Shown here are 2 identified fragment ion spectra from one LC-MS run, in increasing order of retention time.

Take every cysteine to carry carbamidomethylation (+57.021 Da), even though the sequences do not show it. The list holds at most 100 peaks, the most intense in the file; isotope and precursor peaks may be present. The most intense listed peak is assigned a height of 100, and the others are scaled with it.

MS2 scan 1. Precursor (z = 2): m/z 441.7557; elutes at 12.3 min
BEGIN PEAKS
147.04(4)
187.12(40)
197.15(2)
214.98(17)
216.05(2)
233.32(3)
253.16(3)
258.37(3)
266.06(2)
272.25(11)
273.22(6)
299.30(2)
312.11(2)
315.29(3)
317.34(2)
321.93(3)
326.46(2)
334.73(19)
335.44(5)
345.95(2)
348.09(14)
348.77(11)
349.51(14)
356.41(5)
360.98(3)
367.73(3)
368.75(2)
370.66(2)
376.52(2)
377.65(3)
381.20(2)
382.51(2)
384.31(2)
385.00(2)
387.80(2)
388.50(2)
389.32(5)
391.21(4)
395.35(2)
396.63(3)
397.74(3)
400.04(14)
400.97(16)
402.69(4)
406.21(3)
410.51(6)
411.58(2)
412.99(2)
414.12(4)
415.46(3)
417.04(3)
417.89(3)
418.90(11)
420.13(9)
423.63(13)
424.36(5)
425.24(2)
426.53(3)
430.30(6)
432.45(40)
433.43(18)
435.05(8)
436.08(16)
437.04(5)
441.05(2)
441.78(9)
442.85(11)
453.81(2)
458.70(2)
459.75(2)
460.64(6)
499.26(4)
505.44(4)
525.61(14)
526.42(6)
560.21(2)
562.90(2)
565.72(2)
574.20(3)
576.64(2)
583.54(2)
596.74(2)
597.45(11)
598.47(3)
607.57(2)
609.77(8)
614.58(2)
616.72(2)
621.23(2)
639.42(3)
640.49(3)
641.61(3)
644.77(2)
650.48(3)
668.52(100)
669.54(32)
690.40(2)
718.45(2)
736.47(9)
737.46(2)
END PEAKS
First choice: TIAHALEK, very high, 99%
Modifications: none
Matched intensity: 40%
Peak annotations:
m/z 389.32: y3
m/z 597.45: y5
m/z 668.52: y6
m/z 334.73: y6++
m/z 607.57: b6
m/z 736.47: b7
m/z 650.48: y6-H2O
m/z 197.15: b2-H2O
m/z 718.45: b7-H2O
m/z 187.12: a2
m/z 432.45: parent-H2O++
m/z 598.47: y5 iso1
m/z 669.54: y6 iso1
m/z 737.46: b7 iso1

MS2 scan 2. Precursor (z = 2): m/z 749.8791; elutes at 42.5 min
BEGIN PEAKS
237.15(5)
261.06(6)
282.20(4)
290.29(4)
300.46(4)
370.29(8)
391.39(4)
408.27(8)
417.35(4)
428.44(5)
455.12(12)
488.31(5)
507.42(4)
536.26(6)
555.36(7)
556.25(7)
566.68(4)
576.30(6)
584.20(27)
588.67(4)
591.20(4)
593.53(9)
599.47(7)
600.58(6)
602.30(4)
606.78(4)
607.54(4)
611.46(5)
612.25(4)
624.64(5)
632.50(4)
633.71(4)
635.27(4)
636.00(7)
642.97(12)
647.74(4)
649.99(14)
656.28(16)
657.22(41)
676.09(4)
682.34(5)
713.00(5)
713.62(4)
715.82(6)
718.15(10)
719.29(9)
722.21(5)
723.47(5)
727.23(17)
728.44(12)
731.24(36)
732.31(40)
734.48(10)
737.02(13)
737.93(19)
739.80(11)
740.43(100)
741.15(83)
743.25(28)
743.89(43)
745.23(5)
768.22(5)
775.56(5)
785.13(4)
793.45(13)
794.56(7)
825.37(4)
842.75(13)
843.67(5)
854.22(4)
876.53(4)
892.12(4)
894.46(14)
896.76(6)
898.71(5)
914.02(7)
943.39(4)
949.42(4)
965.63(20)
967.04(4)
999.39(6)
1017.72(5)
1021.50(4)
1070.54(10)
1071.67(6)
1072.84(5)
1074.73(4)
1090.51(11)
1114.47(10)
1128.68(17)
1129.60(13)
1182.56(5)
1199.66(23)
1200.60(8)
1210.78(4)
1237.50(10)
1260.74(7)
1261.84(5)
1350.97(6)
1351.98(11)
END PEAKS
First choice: NALAYATHTFFNK with an M+1 precursor, very high, 99%
Modifications: none
Matched intensity: 31%
Peak annotations:
m/z 408.27: y3
m/z 555.36: y4
m/z 656.28: y5
m/z 793.45: y6
m/z 894.46: y7
m/z 965.63: y8
m/z 1128.68: y9
m/z 1199.66: y10
m/z 657.22: y11++
m/z 370.29: b4
m/z 943.39: b9
m/z 1090.51: b10
m/z 1237.50: b11
m/z 876.53: y7-H2O
m/z 282.20: b3-NH3
m/z 825.37: b8-NH3
m/z 740.43: parent-H2O++
m/z 794.56: y6 iso1
m/z 1129.60: y9 iso1
m/z 1200.60: y10 iso1

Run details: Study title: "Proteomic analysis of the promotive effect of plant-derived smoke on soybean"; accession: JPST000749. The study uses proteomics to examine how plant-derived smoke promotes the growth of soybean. Protease for the digest: trypsin. Mass spectrometer: LTQ Orbitrap. Expect fragment mass errors of up to 0.5 m/z.